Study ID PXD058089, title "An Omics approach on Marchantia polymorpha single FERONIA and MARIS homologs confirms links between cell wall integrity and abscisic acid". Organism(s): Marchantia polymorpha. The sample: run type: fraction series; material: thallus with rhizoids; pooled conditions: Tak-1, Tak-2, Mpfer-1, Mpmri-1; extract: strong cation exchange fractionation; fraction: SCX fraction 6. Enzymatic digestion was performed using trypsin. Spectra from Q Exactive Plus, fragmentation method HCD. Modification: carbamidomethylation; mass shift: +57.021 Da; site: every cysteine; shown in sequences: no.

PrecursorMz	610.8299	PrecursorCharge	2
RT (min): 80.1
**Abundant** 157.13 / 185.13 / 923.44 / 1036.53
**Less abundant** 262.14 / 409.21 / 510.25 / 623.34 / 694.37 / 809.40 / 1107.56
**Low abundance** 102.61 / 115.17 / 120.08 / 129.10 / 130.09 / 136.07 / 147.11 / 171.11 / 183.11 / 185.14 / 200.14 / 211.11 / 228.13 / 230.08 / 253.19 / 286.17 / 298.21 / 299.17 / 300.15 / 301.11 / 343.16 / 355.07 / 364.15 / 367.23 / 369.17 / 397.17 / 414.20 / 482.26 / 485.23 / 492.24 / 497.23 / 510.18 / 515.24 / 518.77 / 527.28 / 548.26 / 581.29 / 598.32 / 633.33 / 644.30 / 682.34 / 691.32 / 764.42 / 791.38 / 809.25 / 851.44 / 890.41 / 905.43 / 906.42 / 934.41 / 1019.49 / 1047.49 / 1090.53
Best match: LALNDALTFDK
Confidence in the match: 99%
Runners-up: none found
Modifications: none | Chemical formula: C55H89N13O18 | Theoretical neutral mass: 1219.6449 Da | Precursor error: +0.3 ppm | Matched intensity: 86% | Cleavages seen: 10 of 10 | Observed mass: 1219.645 Da
Assignments: F immonium = 120.08 | y(1)-H2O = 129.10 | y(1)-NH3 = 130.09 | y(1) = 147.11 | a(2) = 157.13 | b(2) = 185.13 | int. LN-CO = 200.14 | int. LN = 228.13 | int. ND = 230.08 | y(2) = 262.14 | int. ALT = 286.17 | b(3) = 298.21 | int. ALN = 299.17 | int. DAL = 300.15 | int. NDA = 301.11 | int. LND = 343.16 | int. TFD = 364.15 | y(3) = 409.21 | int. ALND = 414.20 | y(4)-H2O = 492.24 | y(4) = 510.25 | y(9) 2+ = 518.77 | b(5) = 527.28 | b(6)-NH3 = 581.29 | b(6) = 598.32 | y(5) = 623.34 | y(6) = 694.37 | y(7)-H2O = 791.38 | y(7) = 809.40 | y(8)-H2O = 905.43 | y(8)-NH3 = 906.42 | y(8) = 923.44 | y(9) = 1036.53 | y(10)-NH3 = 1090.53 | y(10) = 1107.56